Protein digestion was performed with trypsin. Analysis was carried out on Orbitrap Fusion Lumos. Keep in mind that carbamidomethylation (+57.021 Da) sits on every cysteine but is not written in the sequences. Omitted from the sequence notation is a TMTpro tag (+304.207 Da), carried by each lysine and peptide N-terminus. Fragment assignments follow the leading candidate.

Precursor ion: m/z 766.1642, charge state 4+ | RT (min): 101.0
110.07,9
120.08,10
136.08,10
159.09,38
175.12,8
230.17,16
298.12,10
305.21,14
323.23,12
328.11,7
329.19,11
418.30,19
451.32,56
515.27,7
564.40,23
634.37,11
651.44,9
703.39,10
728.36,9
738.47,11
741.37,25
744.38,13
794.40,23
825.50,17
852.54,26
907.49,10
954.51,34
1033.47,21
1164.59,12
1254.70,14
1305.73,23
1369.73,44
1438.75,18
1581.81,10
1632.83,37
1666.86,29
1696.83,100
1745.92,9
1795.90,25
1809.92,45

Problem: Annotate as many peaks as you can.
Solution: imm. W 159.09; whole tag 305.21; int DPD 328.11; y1 451.32; y2 564.40; y3 651.44; y4 738.47; y5 825.50; b2 852.54; b6 1254.70; b7-CH4SO 1305.73; b7 1369.73; b9 1581.81; b10-CH4SO 1632.83; b10 1696.83; b11-CH4SO 1745.92; b11 1809.92

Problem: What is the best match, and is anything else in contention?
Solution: KDPTGM(+15.99)DPDDIWQLSSSLK [0.99]
Apparently also in the isolation window: LSECLQEVYEPEWPGR, charge 3, m/z 766.05; its peaks: y1 175.12; y3 329.19; y4 515.27; b3 634.37; y6 741.37; b4 794.40; b5 907.49; y8 1033.47; b7 1164.59